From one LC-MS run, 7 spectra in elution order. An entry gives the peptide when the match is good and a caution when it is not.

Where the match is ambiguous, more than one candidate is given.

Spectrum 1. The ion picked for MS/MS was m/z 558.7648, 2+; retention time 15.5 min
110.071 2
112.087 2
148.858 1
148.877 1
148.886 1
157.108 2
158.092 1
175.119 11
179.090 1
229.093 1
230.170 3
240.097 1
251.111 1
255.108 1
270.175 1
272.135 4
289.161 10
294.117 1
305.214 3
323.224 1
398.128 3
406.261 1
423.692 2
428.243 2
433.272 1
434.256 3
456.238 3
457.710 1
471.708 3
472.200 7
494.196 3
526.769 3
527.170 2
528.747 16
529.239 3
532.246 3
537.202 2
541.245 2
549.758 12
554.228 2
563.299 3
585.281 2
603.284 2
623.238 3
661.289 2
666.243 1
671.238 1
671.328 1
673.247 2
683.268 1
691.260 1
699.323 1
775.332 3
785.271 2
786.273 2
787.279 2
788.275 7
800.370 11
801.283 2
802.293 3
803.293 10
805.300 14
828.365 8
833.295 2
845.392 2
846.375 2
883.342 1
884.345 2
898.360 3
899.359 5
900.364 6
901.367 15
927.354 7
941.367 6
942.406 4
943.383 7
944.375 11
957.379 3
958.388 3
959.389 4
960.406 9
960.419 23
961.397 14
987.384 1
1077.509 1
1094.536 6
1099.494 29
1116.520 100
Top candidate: (+304.21)-EEGGENR with a sodium ion in place of a proton (+21.982 Da); the site is not settled
Estimated confidence: low
Ion assignments: 112.087 immonium R-NH3, 157.108 y1-H2O, 158.092 y1-NH3, 175.119 y1, 272.135 y2-NH3, 289.161 y2, 305.214 cleaved tag, 406.261 a1, 434.256 b1, 532.246 y5, 549.758 parent-H2O^2, 585.281 b2, 666.243 y6-NH3, 671.328 a4, 683.268 y6, 699.323 b4, 800.370 a5, 828.365 b5, 942.406 b6, 1116.520 parent

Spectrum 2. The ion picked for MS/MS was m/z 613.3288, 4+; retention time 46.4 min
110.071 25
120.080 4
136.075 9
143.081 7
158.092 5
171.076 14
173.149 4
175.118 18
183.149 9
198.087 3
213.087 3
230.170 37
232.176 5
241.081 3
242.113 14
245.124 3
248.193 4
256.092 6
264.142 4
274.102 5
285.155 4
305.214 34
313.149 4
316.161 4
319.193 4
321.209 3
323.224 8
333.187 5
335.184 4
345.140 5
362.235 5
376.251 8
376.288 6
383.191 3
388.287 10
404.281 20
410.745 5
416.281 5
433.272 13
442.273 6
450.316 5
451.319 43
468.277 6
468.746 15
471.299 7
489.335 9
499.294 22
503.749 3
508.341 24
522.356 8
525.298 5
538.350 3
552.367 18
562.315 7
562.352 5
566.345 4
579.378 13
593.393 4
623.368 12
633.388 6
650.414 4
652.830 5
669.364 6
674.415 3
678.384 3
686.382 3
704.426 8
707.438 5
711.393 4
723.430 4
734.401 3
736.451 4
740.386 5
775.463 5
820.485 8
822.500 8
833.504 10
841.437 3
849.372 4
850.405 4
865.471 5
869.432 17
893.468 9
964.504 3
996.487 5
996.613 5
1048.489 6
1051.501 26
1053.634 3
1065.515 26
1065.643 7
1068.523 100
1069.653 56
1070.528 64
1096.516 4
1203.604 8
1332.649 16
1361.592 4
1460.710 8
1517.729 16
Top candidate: (+304.21)-GHP(+15.99)GPP(+15.99)GPP(+15.99)GEQGLP(+15.99)GAAGK(+304.21)
Estimated confidence: medium
Ion assignments: 110.071 immonium H, 242.113 internal-P(+15.99)GA, 305.214 cleaved tag, 313.149 internal-P(+15.99)GAA, 335.184 b4^2, 362.235 b1, 410.745 y6^2, 451.319 y1, 468.746 b7^2, 471.299 a2, 499.294 b2, 508.341 y2, 562.352 y3-NH3, 579.378 y3, 633.388 y4-NH3, 650.414 y4, 669.364 b4, 707.438 y5, 820.485 y6, 1203.604 b10, 1332.649 b11, 1460.710 b12, 1517.729 b13

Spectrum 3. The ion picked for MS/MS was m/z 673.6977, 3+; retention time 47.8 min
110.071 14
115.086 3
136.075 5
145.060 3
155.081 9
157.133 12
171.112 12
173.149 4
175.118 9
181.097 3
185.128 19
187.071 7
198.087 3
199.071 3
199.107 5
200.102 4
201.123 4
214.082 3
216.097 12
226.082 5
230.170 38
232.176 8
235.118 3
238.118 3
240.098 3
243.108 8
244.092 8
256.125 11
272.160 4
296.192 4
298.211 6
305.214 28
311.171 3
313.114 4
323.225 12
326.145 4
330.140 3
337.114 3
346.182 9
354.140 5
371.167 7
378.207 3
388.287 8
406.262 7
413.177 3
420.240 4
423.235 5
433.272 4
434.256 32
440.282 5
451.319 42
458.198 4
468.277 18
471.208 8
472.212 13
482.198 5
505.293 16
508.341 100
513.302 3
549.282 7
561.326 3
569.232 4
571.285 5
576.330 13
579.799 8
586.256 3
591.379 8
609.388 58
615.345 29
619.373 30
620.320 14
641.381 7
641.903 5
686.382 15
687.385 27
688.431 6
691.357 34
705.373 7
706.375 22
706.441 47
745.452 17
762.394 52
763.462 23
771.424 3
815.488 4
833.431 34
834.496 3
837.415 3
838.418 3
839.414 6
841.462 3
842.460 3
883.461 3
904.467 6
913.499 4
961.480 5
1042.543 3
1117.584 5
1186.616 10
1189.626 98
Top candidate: LALSQNQQSSGAAGPTGK(+304.21)
Estimated confidence: high
Formula: C78[13C]7H144N24[15N]2O30 | Precursor mass error: -0.2 ppm | Stretches of unproven order: L1-A2, S4-Q5, N6-Q8, S9-A12
Ion assignments: 157.133 a2, 185.128 b2, 198.087 internal-SGA-H2O, 200.102 internal-GAA, 216.097 internal-SGA, 272.160 internal-ALS, 296.192 y3-H2O^2, 298.211 b3, 305.214 cleaved tag, 330.140 internal-SQN, 371.167 internal-QNQ, 451.319 y1, 458.198 internal-SQNQ, 508.341 y2, 513.302 b5, 591.379 y3-H2O, 609.388 y3, 688.431 y4-H2O, 706.441 y4, 745.452 y5-H2O, 763.462 y5, 834.496 y6, 883.461 b8

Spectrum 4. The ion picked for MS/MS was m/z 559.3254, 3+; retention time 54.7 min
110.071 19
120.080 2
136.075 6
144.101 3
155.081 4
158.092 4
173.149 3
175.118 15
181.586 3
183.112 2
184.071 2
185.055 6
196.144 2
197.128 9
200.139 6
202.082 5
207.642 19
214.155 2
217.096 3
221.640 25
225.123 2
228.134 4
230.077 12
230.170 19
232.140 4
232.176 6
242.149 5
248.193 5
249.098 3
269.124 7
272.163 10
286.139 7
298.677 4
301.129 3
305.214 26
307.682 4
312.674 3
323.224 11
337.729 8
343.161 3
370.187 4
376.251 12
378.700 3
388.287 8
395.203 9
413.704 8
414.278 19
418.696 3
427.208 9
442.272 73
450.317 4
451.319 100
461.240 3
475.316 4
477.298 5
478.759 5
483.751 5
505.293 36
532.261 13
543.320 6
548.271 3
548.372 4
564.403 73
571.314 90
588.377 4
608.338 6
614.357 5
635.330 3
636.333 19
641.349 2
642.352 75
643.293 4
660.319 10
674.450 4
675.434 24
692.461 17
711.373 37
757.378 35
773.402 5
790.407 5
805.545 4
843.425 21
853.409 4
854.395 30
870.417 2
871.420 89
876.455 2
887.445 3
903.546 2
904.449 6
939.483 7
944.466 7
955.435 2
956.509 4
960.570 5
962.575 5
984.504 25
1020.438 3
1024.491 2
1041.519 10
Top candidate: (+304.21)-HEAN(+0.98)NLQLK(+304.21)
Estimated confidence: low
Lower-ranked matches: (+304.21)-HEANN(+0.98)LQLK(+304.21), low
Localization is not certain.
Ion assignments, taking the likeliest candidate: 110.071 immonium H, 200.139 internal-NL-CO, 202.082 internal-N(+0.98)N-CO, 214.155 internal-LQ-CO, 221.640 b1^2, 228.134 internal-NL, 230.077 internal-N(+0.98)N, 242.149 internal-LQ, 305.214 cleaved tag, 312.674 b3-H2O^2, 343.161 internal-N(+0.98)NL, 370.187 b4-H2O^2, 414.278 a1, 427.208 b5-H2O^2, 442.272 b1, 451.319 y1, 483.751 b6-H2O^2, 543.320 a2, 548.271 b7-NH3^2, 564.403 y2, 571.314 b2, 614.357 a3, 642.352 b3, 674.450 y3-H2O, 675.434 y3-NH3, 692.461 y3, 757.378 b4, 805.545 y4, 843.425 a5, 853.409 b5-H2O, 854.395 b5-NH3, 871.420 b5, 956.509 a6, 984.504 b6

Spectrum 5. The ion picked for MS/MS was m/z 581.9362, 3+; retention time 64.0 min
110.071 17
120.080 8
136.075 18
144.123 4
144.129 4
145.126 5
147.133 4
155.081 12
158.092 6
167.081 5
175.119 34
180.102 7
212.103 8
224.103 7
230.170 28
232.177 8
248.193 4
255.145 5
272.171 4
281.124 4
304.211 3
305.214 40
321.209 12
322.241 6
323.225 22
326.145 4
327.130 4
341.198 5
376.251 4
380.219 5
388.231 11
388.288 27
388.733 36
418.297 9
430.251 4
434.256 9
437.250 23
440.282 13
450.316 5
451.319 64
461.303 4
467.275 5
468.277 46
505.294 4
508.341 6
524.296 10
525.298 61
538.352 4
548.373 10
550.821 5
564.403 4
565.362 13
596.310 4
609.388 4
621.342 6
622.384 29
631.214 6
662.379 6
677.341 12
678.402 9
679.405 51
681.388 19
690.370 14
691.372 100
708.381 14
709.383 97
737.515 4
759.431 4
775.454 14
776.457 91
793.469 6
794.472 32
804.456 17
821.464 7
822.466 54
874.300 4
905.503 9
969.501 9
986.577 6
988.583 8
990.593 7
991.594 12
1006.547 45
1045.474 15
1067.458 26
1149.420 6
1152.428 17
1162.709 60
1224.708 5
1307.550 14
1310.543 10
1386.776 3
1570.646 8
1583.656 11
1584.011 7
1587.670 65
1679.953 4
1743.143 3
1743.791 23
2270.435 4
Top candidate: unknown

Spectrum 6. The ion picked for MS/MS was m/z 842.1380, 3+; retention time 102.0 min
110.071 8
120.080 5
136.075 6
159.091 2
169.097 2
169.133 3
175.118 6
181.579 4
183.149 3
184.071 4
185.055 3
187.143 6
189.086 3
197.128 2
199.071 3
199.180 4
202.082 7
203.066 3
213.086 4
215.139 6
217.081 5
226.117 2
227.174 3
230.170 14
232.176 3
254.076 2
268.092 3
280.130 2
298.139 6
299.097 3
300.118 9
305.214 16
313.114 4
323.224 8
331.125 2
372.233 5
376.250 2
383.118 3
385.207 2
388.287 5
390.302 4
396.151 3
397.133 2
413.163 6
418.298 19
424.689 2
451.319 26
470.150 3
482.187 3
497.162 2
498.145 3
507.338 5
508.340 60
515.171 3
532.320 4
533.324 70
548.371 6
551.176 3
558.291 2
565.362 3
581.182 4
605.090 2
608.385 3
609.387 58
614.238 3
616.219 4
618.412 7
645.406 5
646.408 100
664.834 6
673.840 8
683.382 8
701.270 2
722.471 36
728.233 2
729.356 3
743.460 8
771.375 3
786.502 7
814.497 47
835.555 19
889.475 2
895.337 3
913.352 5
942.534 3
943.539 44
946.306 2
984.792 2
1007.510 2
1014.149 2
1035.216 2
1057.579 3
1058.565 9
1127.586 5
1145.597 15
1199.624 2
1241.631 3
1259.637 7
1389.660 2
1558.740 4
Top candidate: (+304.21)-IDLPAEN(+0.98)SNSETIIITGK(+304.21)
Estimated confidence: high
Formula: C98[13C]14H188N22[15N]4O38 | Precursor mass error: -0.3 ppm | Stretches of unproven order: S10-I13
Ion assignments: 169.097 internal-PA, 184.071 internal-SN-H2O, 185.055 internal-N(+0.98)S-H2O, 187.143 internal-TI-CO, 189.086 internal-SE-CO, 197.128 internal-TI-H2O, 199.071 internal-SE-H2O, 199.180 internal-II-CO, 202.082 internal-SN, 203.066 internal-N(+0.98)S, 215.139 internal-TI, 217.081 internal-SE, 227.174 internal-II, 280.130 internal-PAE-H2O, 298.139 internal-PAE, 305.214 cleaved tag, 313.114 internal-NSE-H2O, 331.125 internal-NSE, 390.302 a1, 413.163 internal-PAEN(+0.98), 418.298 b1, 451.319 y1, 508.340 y2, 533.324 b2, 609.387 y3, 614.238 internal-PAEN(+0.98)SN, 618.412 a3, 646.408 b3, 722.471 y4, 743.460 b4, 786.502 a5, 814.497 b5, 835.555 y5, 943.539 b6, 1058.565 b7, 1127.586 b8-H2O, 1145.597 b8, 1241.631 b9-H2O, 1259.637 b9, 1558.740 b12-H2O

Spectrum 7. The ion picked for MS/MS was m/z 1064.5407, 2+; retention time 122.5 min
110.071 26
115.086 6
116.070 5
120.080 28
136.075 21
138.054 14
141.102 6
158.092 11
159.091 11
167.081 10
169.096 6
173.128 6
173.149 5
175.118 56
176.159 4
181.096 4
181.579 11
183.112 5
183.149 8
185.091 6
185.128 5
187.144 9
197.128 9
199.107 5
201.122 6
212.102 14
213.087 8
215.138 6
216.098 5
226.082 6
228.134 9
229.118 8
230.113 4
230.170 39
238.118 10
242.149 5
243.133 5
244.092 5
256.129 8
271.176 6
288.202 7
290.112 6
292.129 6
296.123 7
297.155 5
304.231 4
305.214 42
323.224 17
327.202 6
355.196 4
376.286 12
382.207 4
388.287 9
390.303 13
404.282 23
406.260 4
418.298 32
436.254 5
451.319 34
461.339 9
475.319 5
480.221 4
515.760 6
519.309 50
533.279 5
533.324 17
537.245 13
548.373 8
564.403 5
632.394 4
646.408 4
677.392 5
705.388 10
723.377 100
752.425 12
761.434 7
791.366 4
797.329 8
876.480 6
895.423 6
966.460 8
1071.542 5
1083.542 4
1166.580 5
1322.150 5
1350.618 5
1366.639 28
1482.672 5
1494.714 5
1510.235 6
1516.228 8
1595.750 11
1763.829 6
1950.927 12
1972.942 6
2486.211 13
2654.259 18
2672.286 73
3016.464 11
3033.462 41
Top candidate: (+304.21)-IDLDNIQTIMESMGSR selected as M+1
Estimated confidence: medium
Ion assignments: 158.092 y1-NH3, 175.118 y1, 305.214 cleaved tag, 390.303 a1, 418.298 b1, 533.324 b2, 537.245 y5, 646.408 b3, 761.434 b4, 797.329 y7, 1366.639 y12

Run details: This sample is of Mus musculus origin. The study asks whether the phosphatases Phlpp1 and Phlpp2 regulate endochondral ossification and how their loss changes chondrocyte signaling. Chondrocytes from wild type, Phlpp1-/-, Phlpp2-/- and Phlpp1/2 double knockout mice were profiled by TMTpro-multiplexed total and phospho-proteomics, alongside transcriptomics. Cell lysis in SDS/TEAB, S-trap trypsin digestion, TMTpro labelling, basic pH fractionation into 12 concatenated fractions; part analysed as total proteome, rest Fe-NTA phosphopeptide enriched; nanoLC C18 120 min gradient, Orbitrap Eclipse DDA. The peptides result from digestion with trypsin.